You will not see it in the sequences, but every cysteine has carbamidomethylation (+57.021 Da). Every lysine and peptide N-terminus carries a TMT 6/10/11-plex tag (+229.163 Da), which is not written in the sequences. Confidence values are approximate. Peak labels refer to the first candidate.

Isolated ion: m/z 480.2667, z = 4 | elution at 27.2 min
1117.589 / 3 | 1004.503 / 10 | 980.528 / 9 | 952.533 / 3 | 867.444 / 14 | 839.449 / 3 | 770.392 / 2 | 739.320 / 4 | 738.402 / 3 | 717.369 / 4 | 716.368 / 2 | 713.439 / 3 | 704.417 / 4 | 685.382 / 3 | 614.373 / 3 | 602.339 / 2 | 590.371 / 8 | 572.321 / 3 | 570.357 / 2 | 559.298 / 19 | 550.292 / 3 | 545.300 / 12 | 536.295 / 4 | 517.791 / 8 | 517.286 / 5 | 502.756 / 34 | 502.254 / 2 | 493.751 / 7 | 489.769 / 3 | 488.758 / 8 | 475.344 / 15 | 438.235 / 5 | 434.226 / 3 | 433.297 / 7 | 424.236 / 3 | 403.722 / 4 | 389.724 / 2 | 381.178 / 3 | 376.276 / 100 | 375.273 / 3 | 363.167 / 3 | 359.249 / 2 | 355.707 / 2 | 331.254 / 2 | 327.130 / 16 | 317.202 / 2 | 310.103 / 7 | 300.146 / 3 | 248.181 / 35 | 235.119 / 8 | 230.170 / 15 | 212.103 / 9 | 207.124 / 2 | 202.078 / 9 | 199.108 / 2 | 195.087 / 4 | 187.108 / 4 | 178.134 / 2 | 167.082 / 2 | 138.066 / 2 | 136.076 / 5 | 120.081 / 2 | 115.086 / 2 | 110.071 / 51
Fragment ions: 110.071 -> Imm-H, 120.081 -> Imm-F, 136.076 -> Imm-Y, 199.108 -> internal PT, 212.103 -> internal PN, 230.170 -> tag ion, 327.130 -> internal PND, 359.249 -> y1-NH3, 376.276 -> y1, 438.235 -> b5²⁺, 475.344 -> y2, 493.751 -> b6-H2O²⁺, 502.756 -> b6²⁺, 550.292 -> b7-H2O²⁺, 559.298 -> b7²⁺, 590.371 -> y3, 704.417 -> y4, 1004.503 -> b6, 1117.589 -> b7
Top candidate: HPTFYEIPNDVK [0.99]
Modifications: only the fixed ones | Precursor mass error: -1.3 ppm | Share of listed intensity explained: 59% | Bond coverage: 7 of 11 | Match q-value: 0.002 | Residues the ladder does not order: H1-Y5

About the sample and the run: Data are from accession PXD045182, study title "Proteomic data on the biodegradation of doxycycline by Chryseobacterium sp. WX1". Taxonomy: Chryseobacterium sp. P567. Recorded for this sample: strain: WX1; material: cells; time: 24 h; medium: doxycycline degradation medium. Protein digestion was performed with trypsin. Acquisition details: instrument Orbitrap Exploris 480, fragmentation HCD.